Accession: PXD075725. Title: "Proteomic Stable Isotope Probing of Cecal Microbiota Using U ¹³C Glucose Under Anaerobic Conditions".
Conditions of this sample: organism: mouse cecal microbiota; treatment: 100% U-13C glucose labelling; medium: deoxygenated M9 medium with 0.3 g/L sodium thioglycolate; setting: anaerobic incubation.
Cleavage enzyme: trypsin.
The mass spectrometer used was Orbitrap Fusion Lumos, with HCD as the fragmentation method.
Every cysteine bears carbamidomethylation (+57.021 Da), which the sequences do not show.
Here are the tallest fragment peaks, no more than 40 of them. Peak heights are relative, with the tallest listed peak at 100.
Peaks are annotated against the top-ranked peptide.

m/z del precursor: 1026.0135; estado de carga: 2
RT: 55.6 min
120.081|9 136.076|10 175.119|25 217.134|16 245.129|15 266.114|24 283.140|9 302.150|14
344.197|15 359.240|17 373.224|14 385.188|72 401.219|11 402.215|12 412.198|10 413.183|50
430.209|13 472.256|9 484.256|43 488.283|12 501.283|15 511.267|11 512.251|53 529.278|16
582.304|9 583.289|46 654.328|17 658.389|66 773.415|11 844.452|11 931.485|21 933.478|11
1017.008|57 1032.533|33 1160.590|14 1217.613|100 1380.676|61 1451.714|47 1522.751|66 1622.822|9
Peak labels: 120.081 imm F, 136.076 imm Y, 175.119 y1, 217.134 internal-PF-CO, 245.129 internal-PF, 266.114 b3-NH3, 283.140 b3, 302.150 internal-GPF, 344.197 internal-PFV, 359.240 y3, 401.219 internal-GPFV, 402.215 a4, 412.198 b4-H2O, 413.183 b4-NH3, 430.209 b4, 488.283 y4, 501.283 a5, 511.267 b5-H2O, 512.251 b5-NH3, 529.278 b5, 582.304 b6-H2O, 583.289 b6-NH3, 654.328 b7-NH3, 658.389 y6, 773.415 y7, 844.452 y8, 931.485 y9, 933.478 y18²⁺, 1017.008 precursor-H2O²⁺, 1032.533 y10, 1160.590 y11, 1217.613 y12, 1380.676 y13, 1451.714 y14, 1522.751 y15
Peptide matches:
  QGPFVAAYGQTSADGIEAIR [confident]
Monoisotopic mass: 2050.0120 Da
Explained intensity: 86%
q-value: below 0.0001
Residues whose order the peaks leave open: Q1-G2, G15-I16, A18-I19